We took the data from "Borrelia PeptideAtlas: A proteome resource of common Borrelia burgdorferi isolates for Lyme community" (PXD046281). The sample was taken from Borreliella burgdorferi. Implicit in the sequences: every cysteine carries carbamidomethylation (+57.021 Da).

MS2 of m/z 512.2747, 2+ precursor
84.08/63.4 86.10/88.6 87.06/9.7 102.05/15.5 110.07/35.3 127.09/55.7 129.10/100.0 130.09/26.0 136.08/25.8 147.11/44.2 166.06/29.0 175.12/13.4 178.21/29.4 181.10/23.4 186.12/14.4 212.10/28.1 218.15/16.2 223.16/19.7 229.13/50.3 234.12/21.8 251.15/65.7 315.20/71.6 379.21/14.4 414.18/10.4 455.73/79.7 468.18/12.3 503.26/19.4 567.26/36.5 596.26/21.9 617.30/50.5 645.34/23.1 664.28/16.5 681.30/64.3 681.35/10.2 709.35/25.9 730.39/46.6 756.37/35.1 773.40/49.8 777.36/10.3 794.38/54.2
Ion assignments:
147.11,y1 +K
218.15,y2 +A
315.20,y3 +P
645.34,y6 +CGL
773.40,y7 +Q
455.73,y8^2 +H
251.15,b2 +LH
379.21,b3 +Q
596.26,b5 +CG
709.35,b6 +L
129.10,y1-18
130.09,y1-17
756.37,y7-17
223.16,a2
681.35,a6
84.08,imm(K-17)
86.10,imm(L/I)
110.07,imm(H)
Sequences that fit:
#1 LHQCGLPAK, secure
Mods: only the fixed ones
Chemical formula: C44H74N14O12S
Calculated mass: 1022.5331 Da
Intensity explained: 55%
Cleavages seen: 7 of 8